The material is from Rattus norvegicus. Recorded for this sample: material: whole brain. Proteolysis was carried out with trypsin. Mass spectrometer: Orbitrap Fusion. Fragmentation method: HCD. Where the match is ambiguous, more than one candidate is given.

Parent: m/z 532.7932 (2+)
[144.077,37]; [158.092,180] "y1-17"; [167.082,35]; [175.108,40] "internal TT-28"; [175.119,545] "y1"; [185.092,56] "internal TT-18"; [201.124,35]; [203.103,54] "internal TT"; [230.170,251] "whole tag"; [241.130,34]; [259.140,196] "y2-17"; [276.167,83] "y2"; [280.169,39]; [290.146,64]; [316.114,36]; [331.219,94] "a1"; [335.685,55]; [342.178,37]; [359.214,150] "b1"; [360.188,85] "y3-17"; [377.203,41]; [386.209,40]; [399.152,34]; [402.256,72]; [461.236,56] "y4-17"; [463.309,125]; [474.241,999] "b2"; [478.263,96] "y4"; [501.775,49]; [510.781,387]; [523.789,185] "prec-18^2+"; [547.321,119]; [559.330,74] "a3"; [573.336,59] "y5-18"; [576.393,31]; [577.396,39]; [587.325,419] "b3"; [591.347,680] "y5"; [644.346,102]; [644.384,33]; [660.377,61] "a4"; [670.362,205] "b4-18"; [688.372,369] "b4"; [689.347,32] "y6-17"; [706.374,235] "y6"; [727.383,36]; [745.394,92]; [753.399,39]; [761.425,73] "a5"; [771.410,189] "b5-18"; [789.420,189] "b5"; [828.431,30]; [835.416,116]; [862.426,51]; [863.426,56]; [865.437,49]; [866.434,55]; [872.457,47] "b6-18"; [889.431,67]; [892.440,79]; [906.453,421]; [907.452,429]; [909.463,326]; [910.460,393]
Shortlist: {"[+229.1629]-EDITTTR": 0.99}
PTMs: a TMT 6/10/11-plex tag on the N-terminus
Calculated monoisotopic mass: 1063.5712 Da
Precursor error: +0.6 ppm
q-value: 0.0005
Neutral mass: 1063.572 Da
Residues the ladder does not order: none